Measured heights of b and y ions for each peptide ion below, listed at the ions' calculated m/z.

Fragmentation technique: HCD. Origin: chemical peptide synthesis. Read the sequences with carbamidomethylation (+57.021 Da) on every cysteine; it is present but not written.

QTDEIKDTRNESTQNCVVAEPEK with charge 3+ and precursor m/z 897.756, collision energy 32
[147.11, 15] [y1]
[276.16, 7] [y2]
[373.21, 100] [y3]
[502.25, 4] [y4]
[573.29, 18] [y5]
[672.36, 13] [y6]
[830.39, 6] [b7]
[931.44, 63] [b8]
[931.44, 63] [y16^2]
[931.46, 63] [y8]
[960.92, 5] [b16^2]
[988.95, 19] [y17^2]
[1045.50, 7] [y9]
[1053.00, 28] [y18^2]
[1109.54, 16] [y19^2]
[1160.03, 5] [b20^2]
[1174.06, 5] [y20^2]
[1231.58, 23] [y21^2]

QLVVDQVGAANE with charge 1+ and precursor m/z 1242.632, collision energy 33
[148.06, 1] [y1]
[242.15, 65] [b2]
[262.10, 13] [y2]
[333.14, 6] [y3]
[341.22, 100] [b3]
[404.18, 2] [y4]
[440.29, 21] [b4]
[461.20, 5] [y5]
[555.31, 26] [b5]
[560.27, 7] [y6]
[683.37, 23] [b6]
[688.33, 2] [y7]
[782.44, 5] [b7]
[839.46, 3] [b8]
[910.50, 2] [b9]
[981.54, 1] [b10]

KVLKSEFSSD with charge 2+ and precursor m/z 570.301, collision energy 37
[134.04, 44] [y1]
[221.08, 100] [y2]
[228.17, 13] [b2]
[308.11, 16] [y3]
[341.25, 27] [b3]
[343.22, 1] [b6^2]
[455.18, 5] [y4]
[460.27, 5] [b8^2]
[469.35, 11] [b4]
[556.38, 7] [b5]
[671.25, 3] [y6]
[685.42, 10] [b6]
[799.35, 18] [y7]
[832.49, 13] [b7]
[912.43, 28] [y8]
[919.52, 13] [b8]
[1006.56, 2] [b9]
[1011.50, 12] [y9]

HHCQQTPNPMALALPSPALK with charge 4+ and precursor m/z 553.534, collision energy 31
[147.11, 4] [y1]
[260.20, 4] [y2]
[275.13, 3] [b2]
[282.11, 1] [b4^2]
[306.69, 17] [y6^2]
[331.23, 1] [y3]
[335.14, 1] [b8^3]
[346.14, 4] [b5^2]
[363.23, 4] [y7^2]
[367.49, 5] [b9^3]
[396.66, 7] [b6^2]
[411.17, 3] [b10^3]
[428.29, 31] [y4]
[434.85, 6] [b11^3]
[445.19, 1] [b7^2]
[472.55, 1] [b12^3]
[502.21, 83] [b8^2]
[515.32, 7] [y5]
[550.74, 34] [b9^2]
[563.21, 2] [b4]
[604.86, 1] [y12^2]
[612.37, 100] [y6]
[616.26, 39] [b10^2]
[651.78, 84] [b11^2]
[691.27, 5] [b5]
[708.32, 23] [b12^2]
[725.46, 19] [y7]
[743.84, 12] [b13^2]
[792.32, 15] [b6]
[796.49, 21] [y8]
[909.58, 6] [y9]
[980.61, 10] [y10]
[1003.42, 14] [b8]
[1208.71, 1] [y12]
[1302.55, 1] [b11]

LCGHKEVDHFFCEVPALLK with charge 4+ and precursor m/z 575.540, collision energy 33
[147.11, 14] [y1]
[187.14, 1] [y3^2]
[260.20, 16] [y2]
[271.19, 31] [y5^2]
[274.12, 7] [b2]
[298.65, 1] [b5^2]
[320.72, 1] [y6^2]
[331.14, 1] [b3]
[363.17, 1] [b6^2]
[373.28, 11] [y3]
[408.53, 2] [b10^3]
[444.32, 12] [y4]
[457.55, 2] [b11^3]
[465.26, 1] [y8^2]
[468.20, 6] [b4]
[510.89, 4] [b12^3]
[538.75, 12] [b9^2]
[541.37, 100] [y5]
[553.91, 4] [b13^3]
[596.30, 1] [b5]
[612.28, 19] [b10^2]
[640.44, 5] [y6]
[657.00, 2] [y16^3]
[676.01, 2] [y17^3]
[685.82, 23] [b11^2]
[725.34, 1] [b6]
[729.36, 10] [y18^3]
[765.83, 23] [b12^2]
[769.48, 4] [y7]
[787.91, 1] [y13^2]
[830.36, 38] [b13^2]
[852.43, 2] [y14^2]
[879.89, 4] [b14^2]
[916.47, 1] [y15^2]
[929.51, 6] [y8]
[939.44, 2] [b8]
[963.93, 1] [b16^2]
[1076.58, 4] [y9]
[1370.63, 1] [b11]

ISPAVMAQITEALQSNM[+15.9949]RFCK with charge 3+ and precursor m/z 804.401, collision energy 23
[147.11, 33] [y1]
[599.32, 11] [b6]
[600.29, 17] [y9^2]
[750.85, 26] [y12^2]
[798.42, 95] [b8]
[807.39, 19] [y13^2]
[871.42, 35] [y14^2]
[906.94, 66] [y15^2]
[958.42, 74] [y7]
[972.46, 100] [y16^2]
[1021.99, 68] [y17^2]
[1057.51, 33] [y18^2]
[1106.04, 87] [y19^2]
[1149.56, 15] [y20^2]
[1199.57, 79] [y9]

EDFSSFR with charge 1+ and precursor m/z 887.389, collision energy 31
[175.12, 14] [y1]
[245.08, 3] [b2]
[322.19, 3] [y2]
[392.15, 3] [b3]
[409.22, 3] [y3]
[566.21, 2] [b5]
[643.32, 100] [y5]
[758.35, 10] [y6]

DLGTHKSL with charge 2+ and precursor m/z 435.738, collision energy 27
[110.07, 25] [imm. H]
[132.10, 12] [y1]
[219.13, 10] [y2]
[229.12, 33] [b2]
[286.14, 7] [b3]
[293.17, 4] [y5^2]
[321.68, 40] [y6^2]
[347.23, 16] [y3]
[370.19, 17] [b7^2]
[378.22, 36] [y7^2]
[484.29, 22] [y4]
[524.25, 4] [b5]
[585.34, 11] [y5]
[642.36, 100] [y6]
[652.34, 15] [b6]
[739.37, 17] [b7]

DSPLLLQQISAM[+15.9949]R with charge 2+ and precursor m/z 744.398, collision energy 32
[175.12, 14] [y1]
[203.07, 5] [b2]
[300.12, 53] [b3]
[322.15, 9] [y2]
[393.19, 23] [y3]
[413.20, 100] [b4]
[425.22, 2] [y7^2]
[480.22, 72] [y4]
[481.76, 2] [y8^2]
[526.29, 63] [b5]
[538.30, 1] [y9^2]
[593.31, 40] [y5]
[594.84, 1] [y10^2]
[639.37, 22] [b6]
[643.37, 39] [y11^2]
[686.88, 1] [y12^2]
[721.37, 50] [y6]
[767.43, 8] [b7]
[849.42, 88] [y7]
[895.49, 4] [b8]
[962.51, 90] [y8]
[1008.57, 2] [b9]
[1075.59, 40] [y9]
[1095.60, 1] [b10]
[1188.68, 8] [y10]
[1285.73, 3] [y11]

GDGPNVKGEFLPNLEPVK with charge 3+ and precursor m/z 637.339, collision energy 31
[147.11, 8] [y1]
[173.06, 3] [b2]
[230.08, 1] [b3]
[246.18, 1] [y2]
[327.13, 1] [b4]
[343.23, 27] [y3]
[398.73, 68] [y7^2]
[427.70, 1] [b9^2]
[441.17, 1] [b5]
[455.27, 3] [y8^2]
[472.28, 4] [y4]
[501.24, 3] [b10^2]
[540.24, 6] [b6]
[557.78, 2] [b11^2]
[585.36, 8] [y5]
[668.34, 2] [b7]
[685.89, 1] [y12^2]
[699.40, 15] [y6]
[725.36, 1] [b8]
[735.42, 1] [y13^2]
[792.44, 1] [y14^2]
[796.46, 100] [y7]
[840.97, 1] [y15^2]
[854.40, 7] [b9]
[869.48, 2] [y16^2]
[909.54, 3] [y8]
[1001.47, 25] [b10]
[1056.61, 1] [y9]
[1114.55, 11] [b11]
[1242.67, 1] [y11]
[1370.77, 1] [y12]